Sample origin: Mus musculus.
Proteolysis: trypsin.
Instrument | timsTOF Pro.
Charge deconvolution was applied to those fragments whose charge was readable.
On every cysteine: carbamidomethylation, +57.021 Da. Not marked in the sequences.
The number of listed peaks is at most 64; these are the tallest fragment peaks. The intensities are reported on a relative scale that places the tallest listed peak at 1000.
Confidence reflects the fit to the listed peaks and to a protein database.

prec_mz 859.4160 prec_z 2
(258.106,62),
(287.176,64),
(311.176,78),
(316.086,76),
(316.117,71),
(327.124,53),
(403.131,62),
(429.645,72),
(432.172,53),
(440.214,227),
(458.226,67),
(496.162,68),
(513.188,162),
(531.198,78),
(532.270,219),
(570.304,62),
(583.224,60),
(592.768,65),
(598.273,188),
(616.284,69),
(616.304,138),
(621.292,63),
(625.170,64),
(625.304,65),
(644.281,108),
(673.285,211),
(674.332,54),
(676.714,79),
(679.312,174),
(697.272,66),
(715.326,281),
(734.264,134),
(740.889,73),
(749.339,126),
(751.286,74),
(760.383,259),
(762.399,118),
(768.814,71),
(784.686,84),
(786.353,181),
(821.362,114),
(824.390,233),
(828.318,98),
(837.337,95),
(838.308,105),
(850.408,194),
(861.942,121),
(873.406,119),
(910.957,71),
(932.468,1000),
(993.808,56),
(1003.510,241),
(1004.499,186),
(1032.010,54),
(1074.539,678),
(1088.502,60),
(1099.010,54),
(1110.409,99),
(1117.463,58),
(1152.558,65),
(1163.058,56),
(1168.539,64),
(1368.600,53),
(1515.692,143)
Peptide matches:
- ALGSEGEAAATEVDLER	90%
Mods: none | Formula: C70H116N20O30 | Precursor error: +0.5 ppm | Matched intensity: 46% | Backbone bonds with an ion: 6 of 16 | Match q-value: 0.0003 | Protein: STE20-like serine/threonine-protein kinase (Slk, O54988) | Organism: Mus musculus | Measured neutral mass: 1716.817 Da
Peaks accounted for:
  532.270 y4
  760.383 y6
  932.468 y8
  1003.510 y9
  1074.539 y10
  458.226 b5
  644.281 b7
  715.326 b8
  786.353 b9
  1515.692 y15-H2O
  311.176 b4-H2O
  440.214 b5-H2O
  1168.539 b13-H2O
  850.408 prec-H2O++
  258.106 internal-GEA